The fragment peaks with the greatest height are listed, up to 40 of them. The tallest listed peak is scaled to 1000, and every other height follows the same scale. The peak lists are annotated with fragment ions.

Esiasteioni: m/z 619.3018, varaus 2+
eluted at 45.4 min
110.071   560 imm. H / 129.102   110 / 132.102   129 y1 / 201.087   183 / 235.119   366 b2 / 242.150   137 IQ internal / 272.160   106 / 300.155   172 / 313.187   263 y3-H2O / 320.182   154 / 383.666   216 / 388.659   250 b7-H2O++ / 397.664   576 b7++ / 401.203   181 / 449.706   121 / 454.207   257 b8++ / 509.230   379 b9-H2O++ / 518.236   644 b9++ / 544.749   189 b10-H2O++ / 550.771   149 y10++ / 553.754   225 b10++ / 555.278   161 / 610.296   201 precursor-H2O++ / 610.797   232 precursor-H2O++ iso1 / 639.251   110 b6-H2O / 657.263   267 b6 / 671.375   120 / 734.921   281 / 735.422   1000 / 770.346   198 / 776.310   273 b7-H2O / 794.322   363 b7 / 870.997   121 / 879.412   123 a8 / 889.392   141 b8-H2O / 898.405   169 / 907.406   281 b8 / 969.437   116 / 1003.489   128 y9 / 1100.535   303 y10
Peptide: HPDYGSHIQAL (near certain)
Error: +0.3 ppm; Share of listed intensity explained: 66%; Cleavages seen: 7 of 10; Protein match: Catalase (CAT, P04040); Organism: Homo sapiens; Measured neutral mass: 1236.589 Da; Stretches of unproven order: D3-S6

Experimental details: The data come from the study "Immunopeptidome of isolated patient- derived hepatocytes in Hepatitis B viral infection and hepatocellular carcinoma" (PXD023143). The sample comes from Homo sapiens. Experimental condition: extract: HLA-I bound peptides (immunoprecipitation). Take into account that no protease digestion was applied to these peptides. Fragmentation was carried out by HCD, with Orbitrap Fusion Lumos as the instrument.